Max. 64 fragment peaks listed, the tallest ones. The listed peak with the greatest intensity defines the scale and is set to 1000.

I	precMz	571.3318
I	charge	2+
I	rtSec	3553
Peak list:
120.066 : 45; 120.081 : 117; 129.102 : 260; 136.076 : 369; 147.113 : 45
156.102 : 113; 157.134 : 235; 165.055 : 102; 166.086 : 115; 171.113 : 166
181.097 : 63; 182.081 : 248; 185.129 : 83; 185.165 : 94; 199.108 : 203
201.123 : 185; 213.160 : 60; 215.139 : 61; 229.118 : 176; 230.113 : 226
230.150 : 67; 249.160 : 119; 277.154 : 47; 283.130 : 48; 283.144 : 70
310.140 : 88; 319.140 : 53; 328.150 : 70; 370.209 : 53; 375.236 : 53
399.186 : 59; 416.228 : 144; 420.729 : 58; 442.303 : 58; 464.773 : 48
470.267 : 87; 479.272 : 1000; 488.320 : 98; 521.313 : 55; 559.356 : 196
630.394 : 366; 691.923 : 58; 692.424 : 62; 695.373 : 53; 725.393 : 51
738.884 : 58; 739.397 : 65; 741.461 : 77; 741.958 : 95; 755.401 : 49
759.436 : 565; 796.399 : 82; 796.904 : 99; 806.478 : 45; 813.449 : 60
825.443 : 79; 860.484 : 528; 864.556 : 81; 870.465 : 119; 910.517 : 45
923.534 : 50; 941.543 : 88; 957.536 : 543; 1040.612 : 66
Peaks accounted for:
375.236 → y3
488.320 → y4
559.356 → y5
630.394 → y6
759.436 → y7
860.484 → y8
957.536 → y9
479.272 → y9²⁺
185.129 → b2
923.534 → b9
201.123 → y2-H2O
470.267 → y9-H2O²⁺
157.134 → a2
171.113 → int. PT-CO
181.097 → int. PT-H2O
199.108 → int. PT
310.140 → int. PTE-H2O
328.150 → int. PTE
399.186 → int. PTEA
Candidate peptides:
* ALPTEAALRTV: very high
Formula: C50H88N14O16
Error: -1.1 ppm
Matched intensity: 53%
Cleavages seen: 8 of 10
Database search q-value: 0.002
Protein: N-acetylmuramoyl-L-alanine amidase (PGLYRP2, Q96PD5)
Species: Homo sapiens
Order not fixed by the main ion series: A1-L2, T10-V11

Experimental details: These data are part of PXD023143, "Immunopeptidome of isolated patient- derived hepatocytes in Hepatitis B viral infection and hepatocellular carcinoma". The material is from Homo sapiens. Sample conditions: extract: HLA-I bound peptides (immunoprecipitation). Enzyme field: none; sample not digested. Instrument: Orbitrap Fusion Lumos, HCD.